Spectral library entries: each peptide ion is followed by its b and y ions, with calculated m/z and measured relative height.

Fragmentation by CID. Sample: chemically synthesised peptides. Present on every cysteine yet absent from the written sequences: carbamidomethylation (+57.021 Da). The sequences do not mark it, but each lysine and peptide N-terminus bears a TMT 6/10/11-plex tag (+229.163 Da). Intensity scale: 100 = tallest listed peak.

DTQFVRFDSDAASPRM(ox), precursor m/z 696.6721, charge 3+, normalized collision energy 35
345.197 ... 9 <b1>; 488.774 ... 9 <b6(2+)>; 562.309 ... 18 <b7(2+)>
574.303 ... 5 <b3>; 619.822 ... 73 <b8(2+)>; 648.313 ... 82 <y6>
663.338 ... 23 <b9(2+)>; 721.372 ... 100 <b4>; 791.889 ... 9 <b12(2+)>
820.440 ... 5 <b5>; 821.886 ... 9 <y14(2+)>; 835.405 ... 18 <b13(2+)>
850.372 ... 14 <y8>; 872.410 ... 9 <y15(2+)>; 961.982 ... 9 <b15(2+)>
965.399 ... 14 <y9>

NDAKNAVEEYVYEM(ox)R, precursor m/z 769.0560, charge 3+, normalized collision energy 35
322.154 ... 9 <y2>; 344.213 ... 3 <b1>; 444.271 ... 5 <b4(2+)>
459.240 ... 31 <b2>; 501.293 ... 14 <b5(2+)>; 530.277 ... 2 <b3>
536.811 ... 30 <b6(2+)>; 586.345 ... 34 <b7(2+)>; 614.260 ... 6 <y4>
617.276 ... 1 <y9(2+)>; 650.867 ... 38 <b8(2+)>; 709.816 ... 1 <y11(2+)>
713.329 ... 5 <y5>; 715.388 ... 40 <b9(2+)>; 796.920 ... 40 <b10(2+)>
846.454 ... 59 <b11(2+)>; 876.392 ... 8 <y6>; 887.535 ... 1 <b4>
888.445 ... 2 <y12(2+)>; 923.964 ... 35 <y13(2+)>; 927.986 ... 26 <b12(2+)>
981.477 ... 4 <y14(2+)>; 992.507 ... 100 <b13(2+)>; 1001.578 ... 1 <b5>
1005.435 ... 6 <y7>; 1066.025 ... 11 <b14(2+)>; 1072.615 ... 3 <b6>
1134.477 ... 9 <y8>; 1171.684 ... 2 <b7>; 1233.546 ... 4 <y9>
1304.583 ... 1 <y10>

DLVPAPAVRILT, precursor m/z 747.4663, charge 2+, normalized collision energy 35
345.197 ... 23 <b1>; 346.234 ... 4 <y3>; 458.281 ... 40 <b2>
502.335 ... 1 <y4>; 518.829 ... 3 <y10(2+)>; 557.350 ... 67 <b3>
574.853 ... 18 <b9(2+)>; 601.403 ... 3 <y5>; 631.395 ... 10 <b10(2+)>
654.402 ... 2 <b4>; 672.440 ... 2 <y6>; 687.937 ... 34 <b11(2+)>
725.440 ... 29 <b5>; 769.493 ... 8 <y7>; 822.492 ... 22 <b6>
840.530 ... 2 <y8>; 893.529 ... 4 <b7>; 937.583 ... 100 <y9>
992.598 ... 3 <b8>; 1036.651 ... 11 <y10>; 1149.735 ... 7 <y11>

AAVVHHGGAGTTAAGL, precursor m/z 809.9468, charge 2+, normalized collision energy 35
301.207 ... 4 <b1>; 372.244 ... 7 <b2>; 432.245 ... 1 <y5>
471.313 ... 16 <b3>; 479.775 ... 8 <b8(2+)>; 515.293 ... 14 <b9(2+)>
533.293 ... 1 <y6>; 543.804 ... 13 <b10(2+)>; 570.381 ... 29 <b4>
590.314 ... 1 <y7>; 594.328 ... 5 <b11(2+)>; 644.852 ... 9 <b12(2+)>
661.352 ... 1 <y8>; 680.370 ... 45 <b13(2+)>; 707.440 ... 46 <b5>
715.889 ... 100 <b14(2+)>; 718.373 ... 4 <y9>; 744.399 ... 54 <b15(2+)>
775.394 ... 11 <y10>; 844.499 ... 24 <b6>; 901.521 ... 10 <b7>
912.453 ... 23 <y11>; 958.542 ... 5 <b8>; 1029.579 ... 9 <b9>
1049.512 ... 11 <y12>; 1086.601 ... 3 <b10>; 1148.581 ... 5 <y13>
1187.648 ... 1 <b11>; 1247.649 ... 2 <y14>; 1318.686 ... 3 <y15>

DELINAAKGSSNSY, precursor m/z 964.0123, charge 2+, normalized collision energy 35
345.197 ... 34 <b1>; 474.240 ... 66 <b2>; 557.220 ... 1 <y5>
587.324 ... 77 <b3>; 614.242 ... 6 <y6>; 657.395 ... 66 <b8(2+)>
685.906 ... 28 <b9(2+)>; 700.408 ... 66 <b4>; 727.396 ... 3 <y12(2+)>
729.422 ... 31 <b10(2+)>; 772.938 ... 22 <b11(2+)>; 814.451 ... 61 <b5>
829.959 ... 100 <b12(2+)>; 873.475 ... 70 <b13(2+)>; 885.488 ... 80 <b6>
956.525 ... 1 <b7>; 971.500 ... 26 <y7>; 1042.537 ... 56 <y8>
1113.574 ... 45 <y9>; 1227.617 ... 97 <y10>; 1313.783 ... 17 <b8>
1340.701 ... 40 <y11>; 1370.804 ... 3 <b9>; 1453.785 ... 28 <y12>
1457.836 ... 2 <b10>; 1544.868 ... 1 <b11>; 1582.827 ... 25 <y13>

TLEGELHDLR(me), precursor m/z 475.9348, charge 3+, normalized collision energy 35
189.135 ... 6 <y1>; 277.656 ... 91 <y4(2+)>; 302.219 ... 42 <y2>
331.218 ... 3 <b1>; 334.198 ... 72 <y5(2+)>; 398.719 ... 2 <y6(2+)>
417.246 ... 82 <y3>; 427.230 ... 60 <y7(2+)>; 444.302 ... 14 <b2>
491.751 ... 6 <y8(2+)>; 505.279 ... 18 <b7(2+)>; 548.293 ... 3 <y9(2+)>
554.305 ... 94 <y4>; 562.793 ... 28 <b8(2+)>; 573.345 ... 51 <b3>
619.335 ... 3 <b9(2+)>; 630.366 ... 19 <b4>; 667.389 ... 17 <y5>
759.409 ... 100 <b5>; 796.431 ... 2 <y6>; 853.453 ... 3 <y7>
872.493 ... 42 <b6>

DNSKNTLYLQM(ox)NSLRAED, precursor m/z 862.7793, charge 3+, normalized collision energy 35
345.197 ... 1 <b1>; 559.814 ... 3 <b6(2+)>; 616.356 ... 5 <b7(2+)>
697.888 ... 8 <b8(2+)>; 734.859 ... 3 <y12(2+)>; 754.430 ... 7 <b9(2+)>
785.383 ... 1 <y13(2+)>; 804.385 ... 4 <y7>; 818.459 ... 21 <b10(2+)>
842.404 ... 100 <y14(2+)>; 948.998 ... 2 <b12(2+)>; 1121.570 ... 2 <y17(2+)>

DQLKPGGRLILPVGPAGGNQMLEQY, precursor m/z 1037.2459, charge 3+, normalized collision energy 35
345.197 ... 4 <b1>; 472.302 ... 6 <b4(2+)>; 473.256 ... 2 <b2>
552.266 ... 1 <y4>; 586.340 ... 2 <b3>; 655.901 ... 8 <b8(2+)>
712.443 ... 11 <b9(2+)>; 768.985 ... 43 <b10(2+)>; 811.365 ... 11 <y6>
825.527 ... 100 <b11(2+)>; 874.053 ... 7 <b12(2+)>; 923.588 ... 53 <b13(2+)>
925.408 ... 5 <y7>; 943.598 ... 13 <b4>; 952.098 ... 28 <b14(2+)>
978.522 ... 3 <y18(2+)>; 982.430 ... 2 <y8>; 1000.625 ... 2 <b15(2+)>
1064.654 ... 10 <b17(2+)>; 1084.070 ... 4 <y21(2+)>; 1093.165 ... 7 <b18(2+)>
1150.186 ... 16 <b19(2+)>; 1207.541 ... 5 <y11>; 1214.215 ... 28 <b20(2+)>
1262.699 ... 3 <y22(2+)>; 1264.563 ... 14 <y12>; 1279.736 ... 42 <b21(2+)>
1319.241 ... 1 <y23(2+)>; 1336.278 ... 37 <b22(2+)>; 1383.270 ... 5 <y24(2+)>
1400.799 ... 50 <b23(2+)>; 1460.684 ... 20 <y14>; 1464.828 ... 2 <b24(2+)>
1536.963 ... 1 <b10>; 1573.768 ... 5 <y15>; 1650.047 ... 3 <b11>

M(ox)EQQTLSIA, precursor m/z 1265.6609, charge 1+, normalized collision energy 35
506.248 ... 7 <b2>; 634.307 ... 7 <b3>; 762.365 ... 18 <b4>
863.413 ... 30 <b5>; 976.497 ... 91 <b6>; 1063.529 ... 82 <b7>
1176.613 ... 100 <b8>